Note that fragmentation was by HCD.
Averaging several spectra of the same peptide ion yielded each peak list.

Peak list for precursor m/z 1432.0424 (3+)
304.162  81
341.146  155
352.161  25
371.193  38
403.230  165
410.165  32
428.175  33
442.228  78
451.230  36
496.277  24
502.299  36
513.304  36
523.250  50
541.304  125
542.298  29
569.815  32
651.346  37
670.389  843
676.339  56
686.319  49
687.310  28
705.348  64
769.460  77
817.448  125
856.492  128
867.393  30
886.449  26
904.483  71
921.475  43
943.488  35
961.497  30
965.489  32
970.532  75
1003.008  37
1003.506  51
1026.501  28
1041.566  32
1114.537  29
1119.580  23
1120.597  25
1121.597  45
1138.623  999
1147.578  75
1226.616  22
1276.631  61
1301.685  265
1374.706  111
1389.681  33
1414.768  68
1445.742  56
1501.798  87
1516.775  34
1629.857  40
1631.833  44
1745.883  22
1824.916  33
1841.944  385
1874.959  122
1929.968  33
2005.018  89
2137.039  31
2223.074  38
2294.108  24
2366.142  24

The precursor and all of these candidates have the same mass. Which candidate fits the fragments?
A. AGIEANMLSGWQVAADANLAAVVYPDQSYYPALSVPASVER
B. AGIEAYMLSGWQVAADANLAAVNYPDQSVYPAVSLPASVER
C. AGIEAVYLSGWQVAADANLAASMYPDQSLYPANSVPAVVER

Option C. b and y ions matched to peaks: 6 for A, 4 for B and 33 for C.

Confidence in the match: almost certain, 99%
Annotation: [(1138.623, "y11"), (670.389, "y6"), (1841.944, "y17"), (1301.685, "y12"), (403.230, "y3"), (341.146, "internal PDQ"), (856.492, "y8"), (817.448, "b8"), (541.304, "b6"), (1374.706, "b13"), (2005.018, "y18"), (1501.798, "y14"), (304.162, "y2"), (442.228, "b5"), (769.460, "y7"), (1147.578, "b11"), (970.532, "y9"), (904.483, "b9"), (1414.768, "y13"), (1445.742, "b14"), (1003.506, "y18(2+) 13C"), (1121.597, "y11-17"), (921.475, "y17(2+)"), (1629.857, "y15"), (371.193, "b4"), (2223.074, "y20"), (1003.008, "y18(2+)"), (651.346, "y12(2+)"), (513.304, "a6"), (502.299, "y4"), (943.488, "b10-18"), (1516.775, "b15"), (428.175, "internal PDQS"), (1929.968, "b19"), (1389.681, "y26(2+)"), (1824.916, "y17-17"), (1041.566, "y10"), (569.815, "y11(2+)"), (961.497, "b10"), (542.298, "b6 13C"), (1120.597, "y11-18"), (496.277, "internal PAVVE"), (2294.108, "y21"), (1119.580, "a11")]